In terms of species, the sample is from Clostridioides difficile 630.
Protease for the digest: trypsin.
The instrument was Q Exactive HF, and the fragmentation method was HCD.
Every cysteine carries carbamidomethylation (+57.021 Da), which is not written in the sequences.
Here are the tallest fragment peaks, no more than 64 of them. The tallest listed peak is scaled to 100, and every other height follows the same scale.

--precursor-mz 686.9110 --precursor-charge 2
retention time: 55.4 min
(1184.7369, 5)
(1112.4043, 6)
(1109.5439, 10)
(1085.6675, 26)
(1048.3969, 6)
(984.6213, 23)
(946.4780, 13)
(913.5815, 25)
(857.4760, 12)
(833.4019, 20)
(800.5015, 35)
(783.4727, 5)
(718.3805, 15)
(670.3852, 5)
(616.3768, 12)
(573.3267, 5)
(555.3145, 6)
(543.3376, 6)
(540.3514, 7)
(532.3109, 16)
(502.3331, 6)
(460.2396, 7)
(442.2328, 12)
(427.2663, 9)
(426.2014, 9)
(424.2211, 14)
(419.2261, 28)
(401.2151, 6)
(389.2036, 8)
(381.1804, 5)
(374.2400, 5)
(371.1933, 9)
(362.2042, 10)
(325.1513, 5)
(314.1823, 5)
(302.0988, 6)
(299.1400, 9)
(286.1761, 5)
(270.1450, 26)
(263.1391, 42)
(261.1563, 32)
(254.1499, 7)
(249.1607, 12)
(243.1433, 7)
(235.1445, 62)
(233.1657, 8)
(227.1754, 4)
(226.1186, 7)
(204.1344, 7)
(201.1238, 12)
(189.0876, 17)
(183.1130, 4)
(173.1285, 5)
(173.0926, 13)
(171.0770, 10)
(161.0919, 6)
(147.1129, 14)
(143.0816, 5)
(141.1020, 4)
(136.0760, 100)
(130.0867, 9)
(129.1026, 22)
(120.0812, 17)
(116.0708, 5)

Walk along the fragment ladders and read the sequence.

The precursor's neutral mass is 1371.807 Da, given m/z 686.9110 and charge 2+.

y series (read from the C-terminus; start 19.018, water plus a proton):
y1 147.1129: +128.0951 = K
y2 261.1563: +114.0434 = N
y3 374.2400: +113.0837 = L/I
y4 502.3331: +128.0931 = K
y5 616.3768: +114.0437 = N
y7 800.5015: +184.1247 = maybe A + L/I; order not shown
y8 913.5815: +113.0800 = L/I
y9 984.6213: +71.0398 = A
y10 1085.6675: +101.0462 = T
y11 1184.7369: +99.0694 = V
Step from the last y ion to MH+: 188.08 = maybe G + M, or S + T; order not shown

For the b series, read from the N-terminus and start from a proton (1.007):
b2 189.0876: +188.0803 = maybe G + M, or S + T; order not shown
b4 389.2036: +200.1160 = maybe L/I + S, or T + V; order not shown
b5 460.2396: +71.0360 = A
b6 573.3267: +113.0871 = L/I

Putting the steps together: [188.0803 Da]VTAL[184.1247 Da]NKLNK. This is not a full sequence. I and L are not distinguished.

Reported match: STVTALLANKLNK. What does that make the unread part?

- ST: calculated 188.080, observed 188.0803
- LA: calculated 184.121, observed 184.1247
Whole peptide: calculated 1371.809 Da, measured 1371.807.

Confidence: secure, 99%
Labelled peaks:
y1-H2O	129.10
y1-NH3	130.09
y1	147.11
a2	161.09
b2-H2O	171.08
b2	189.09
y2-H2O	243.14
y2	261.16
b3-H2O	270.15
int(TAL)	286.18
int(ANK)	314.18
b4-H2O	371.19
y3	374.24
b4	389.20
int(LANK)	427.27
b5-H2O	442.23
b5	460.24
y4	502.33
y10(2+)	543.34
b6-H2O	555.31
b6	573.33
y5	616.38
y6-NH3	670.39
y7-NH3	783.47
y7	800.50
y8	913.58
y9	984.62
y10	1085.67
y11	1184.74